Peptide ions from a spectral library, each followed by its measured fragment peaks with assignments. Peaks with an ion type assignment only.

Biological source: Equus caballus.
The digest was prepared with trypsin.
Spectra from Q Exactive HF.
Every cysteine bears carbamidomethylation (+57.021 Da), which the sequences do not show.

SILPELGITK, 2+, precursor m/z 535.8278
130.086 3 y1-NH3
147.113 5 y1
173.129 100 a2
199.108 4 internal PE-CO
201.124 38 b2
227.103 20 internal PE
248.161 9 y2
340.187 10 internal LPE
361.245 3 y3
397.208 9 internal PELG
418.266 11 y4
510.293 9 internal PELGI
531.349 14 y5
660.390 4 y6
757.445 30 y7
870.525 3 y8
Probability: 99%

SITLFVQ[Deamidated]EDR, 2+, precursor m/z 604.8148
158.093 11 y1-NH3
173.129 100 a2
175.119 64 y1
187.145 21 internal IT-CO
201.123 31 b2
215.139 17 internal IT
284.161 14 b3-H2O
290.147 16 y2
419.186 11 y3
647.296 14 y5
794.366 53 y6
1008.499 14 y8
Probability: 95%